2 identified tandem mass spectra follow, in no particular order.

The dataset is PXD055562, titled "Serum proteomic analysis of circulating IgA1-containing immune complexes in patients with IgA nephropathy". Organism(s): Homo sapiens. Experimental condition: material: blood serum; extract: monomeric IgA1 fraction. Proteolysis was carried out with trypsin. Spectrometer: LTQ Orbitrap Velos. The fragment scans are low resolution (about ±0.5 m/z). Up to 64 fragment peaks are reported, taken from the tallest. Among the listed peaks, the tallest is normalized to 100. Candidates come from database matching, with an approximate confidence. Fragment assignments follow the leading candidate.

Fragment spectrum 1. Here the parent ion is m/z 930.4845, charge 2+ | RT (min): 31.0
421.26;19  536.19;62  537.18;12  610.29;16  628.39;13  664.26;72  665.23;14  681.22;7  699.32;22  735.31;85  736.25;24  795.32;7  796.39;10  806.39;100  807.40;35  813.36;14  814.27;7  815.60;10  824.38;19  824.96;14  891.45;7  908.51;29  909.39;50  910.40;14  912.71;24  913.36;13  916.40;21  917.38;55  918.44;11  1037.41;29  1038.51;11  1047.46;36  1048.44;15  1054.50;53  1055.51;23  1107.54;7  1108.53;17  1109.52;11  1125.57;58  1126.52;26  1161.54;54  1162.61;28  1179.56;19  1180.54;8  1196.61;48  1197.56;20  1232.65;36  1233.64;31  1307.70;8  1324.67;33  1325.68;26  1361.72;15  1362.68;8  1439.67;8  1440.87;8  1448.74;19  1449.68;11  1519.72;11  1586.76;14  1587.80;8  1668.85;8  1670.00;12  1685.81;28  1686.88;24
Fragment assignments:
| m/z | ion |
|---|---|
| 421.26 | y3 +FVR |
| 536.19 | y4 +D |
| 664.26 | y5 +Q |
| 735.31 | y6 +A |
| 806.39 | y7 +A |
| 1047.46 | y9 +LQ |
| 1161.54 | y10 +N |
| 1232.65 | y11 +A |
| 1361.72 | y12 +E |
| 1448.74 | y13 +S |
| 1519.72 | y14 +A |
| 824.38 | y15^2 +Q |
| 628.39 | b6 |
| 699.32 | b7 +A |
| 813.36 | b8 +N |
| 1054.50 | b10 +LQ |
| 1125.57 | b11 +A |
| 1196.61 | b12 +A |
| 1324.67 | b13 +Q |
| 1439.67 | b14 +D |
| 1586.76 | b15 +F |
| 1685.81 | b16 +V |
| 916.40 | y8-H2O |
| 917.38 | y8-NH3 |
| 610.29 | b6-H2O |
| 795.32 | b8-H2O |
| 796.39 | b8-NH3 |
| 908.51 | b9-H2O |
| 909.39 | b9-NH3 |
| 1037.41 | b10-NH3 |
| 1107.54 | b11-H2O |
| 1108.53 | b11-NH3 |
| 1179.56 | b12-NH3 |
| 1307.70 | b13-NH3 |
| 1668.85 | b16-NH3 |
| 537.18 | y4+i |
| 665.23 | y5+i |
| 736.25 | y6+i |
| 807.40 | y7+i |
| 814.27 | b8+i |
| 910.40 | b9-NH3+i |
| 918.44 | y8-NH3+i |
| 1038.51 | b10-NH3+i |
| 1048.44 | y9+i |
| 1055.51 | b10+i |
| 1109.52 | b11-NH3+i |
| 1126.52 | b11+i |
| 1162.61 | y10+i |
| 1180.54 | b12-NH3+i |
| 1197.56 | b12+i |
| 1233.64 | y11+i |
| 1325.68 | b13+i |
| 1362.68 | y12+i |
| 1440.87 | b14+i |
| 1449.68 | y13+i |
| 1587.80 | b15+i |
| 1686.88 | b16+i |
Candidate sequences:
- LVQASEANLQAAQDFVR: almost certain

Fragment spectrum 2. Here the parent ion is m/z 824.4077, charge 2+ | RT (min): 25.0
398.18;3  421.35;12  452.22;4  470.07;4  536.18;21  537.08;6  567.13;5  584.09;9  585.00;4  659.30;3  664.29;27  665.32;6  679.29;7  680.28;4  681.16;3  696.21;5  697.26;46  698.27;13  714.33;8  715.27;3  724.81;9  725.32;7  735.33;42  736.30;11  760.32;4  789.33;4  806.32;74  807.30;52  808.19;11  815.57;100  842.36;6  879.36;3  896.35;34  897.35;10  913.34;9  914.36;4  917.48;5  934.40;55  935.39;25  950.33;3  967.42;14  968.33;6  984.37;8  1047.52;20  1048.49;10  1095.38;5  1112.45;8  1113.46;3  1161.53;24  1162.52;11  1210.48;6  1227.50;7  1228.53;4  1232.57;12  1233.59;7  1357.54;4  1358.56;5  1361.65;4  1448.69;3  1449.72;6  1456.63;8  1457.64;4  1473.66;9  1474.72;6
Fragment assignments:
| m/z | ion |
|---|---|
| 421.35 | y3 +FVR |
| 536.18 | y4 +D |
| 664.29 | y5 +Q |
| 735.33 | y6 +A |
| 806.32 | y7 +A |
| 934.40 | y8 +Q |
| 1047.52 | y9 +L |
| 1161.53 | y10 +N |
| 1232.57 | y11 +A |
| 1361.65 | y12 +E |
| 1448.69 | y13 +S |
| 724.81 | y13^2 |
| 760.32 | y14^2 +A |
| 714.33 | b7 |
| 842.36 | b8 +Q |
| 913.34 | b9 +A |
| 984.37 | b10 +A |
| 1112.45 | b11 +Q |
| 1227.50 | b12 +D |
| 1473.66 | b14 +FV |
| 789.33 | y7-NH3 |
| 917.48 | y8-NH3 |
| 398.18 | b4-H2O |
| 470.07 | b5-NH3 |
| 584.09 | b6-NH3 |
| 696.21 | b7-H2O |
| 697.26 | b7-NH3 |
| 896.35 | b9-NH3 |
| 967.42 | b10-NH3 |
| 1095.38 | b11-NH3 |
| 1210.48 | b12-NH3 |
| 1357.54 | b13-NH3 |
| 1456.63 | b14-NH3 |
| 815.57 | p-H2O^2 |
| 537.08 | y4+i |
| 585.00 | b6-NH3+i |
| 665.32 | y5+i |
| 698.27 | b7-NH3+i |
| 715.27 | b7+i |
| 736.30 | y6+i |
| 897.35 | b9-NH3+i |
| 914.36 | b9+i |
| 935.39 | y8+i |
| 968.33 | b10-NH3+i |
| 1048.49 | y9+i |
| 1113.46 | b11+i |
| 1162.52 | y10+i |
| 1228.53 | b12+i |
| 1233.59 | y11+i |
| 1457.64 | b14-NH3+i |
| 1474.72 | b14+i |
Candidate sequences:
- QASEANLQAAQDFVR: almost certain